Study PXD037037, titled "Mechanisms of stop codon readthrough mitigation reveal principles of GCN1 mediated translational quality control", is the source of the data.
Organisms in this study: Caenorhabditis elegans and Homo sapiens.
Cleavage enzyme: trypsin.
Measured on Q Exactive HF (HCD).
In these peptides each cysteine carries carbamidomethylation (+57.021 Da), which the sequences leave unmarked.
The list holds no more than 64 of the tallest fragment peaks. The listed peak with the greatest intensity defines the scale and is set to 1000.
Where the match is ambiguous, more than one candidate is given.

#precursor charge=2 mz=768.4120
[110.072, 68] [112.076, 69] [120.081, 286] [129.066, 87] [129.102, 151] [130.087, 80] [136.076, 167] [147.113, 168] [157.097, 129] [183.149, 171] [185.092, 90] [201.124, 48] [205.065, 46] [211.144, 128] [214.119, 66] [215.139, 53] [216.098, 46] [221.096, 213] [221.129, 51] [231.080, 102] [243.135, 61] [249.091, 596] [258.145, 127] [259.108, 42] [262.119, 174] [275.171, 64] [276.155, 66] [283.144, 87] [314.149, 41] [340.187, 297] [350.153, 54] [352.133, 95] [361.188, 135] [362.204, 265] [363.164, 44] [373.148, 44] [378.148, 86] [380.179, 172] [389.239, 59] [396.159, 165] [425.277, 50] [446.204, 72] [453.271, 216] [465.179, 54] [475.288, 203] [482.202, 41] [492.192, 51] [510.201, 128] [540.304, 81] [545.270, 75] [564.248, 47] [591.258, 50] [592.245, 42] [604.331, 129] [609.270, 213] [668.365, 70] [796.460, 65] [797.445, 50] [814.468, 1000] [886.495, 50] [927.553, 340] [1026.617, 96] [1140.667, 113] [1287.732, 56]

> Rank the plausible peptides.
M(+15.99)TFNVIPLELSQK (near certain)

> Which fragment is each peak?
imm(F) = 120.081; y1-H2O = 129.102; y1-NH3 = 130.087; y1 = 147.113; int(IP-CO) = 183.149; b2-CH4SO = 185.092; int(LS) = 201.124; int(IP) = 211.144; int(NV) = 214.119; int(LE-CO) = 215.139; int(SQ) = 216.098; a2 = 221.096; b2-H2O = 231.080; int(LE) = 243.135; b2 = 249.091; y2-NH3 = 258.145; int(FN) = 262.119; y2 = 275.171; int(PLE) = 340.187; int(FNV) = 361.188; y3 = 362.204; int(TFN) = 363.164; b3-H2O = 378.148; b3 = 396.159; b4-CH4SO = 446.204; int(IPLE) = 453.271; y4 = 475.288; b4-H2O = 492.192; b4 = 510.201; int(PLELS) = 540.304; b5-CH4SO = 545.270; b5-H2O = 591.258; b5-NH3 = 592.245; y5 = 604.331; b5 = 609.270; int(PLELSQ) = 668.365; y7-H2O = 796.460; y7-NH3 = 797.445; y7 = 814.468; y8 = 927.553; y9 = 1026.617; y10 = 1140.667; y11 = 1287.732

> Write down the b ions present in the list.
b2, b3, b4 and b5.

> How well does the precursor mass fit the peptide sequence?
Theoretical m/z = 768.4105, thus error = +1.9 ppm.

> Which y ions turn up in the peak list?
y1, y2, y3, y4, y5, y7, y8, y9, y10 and y11.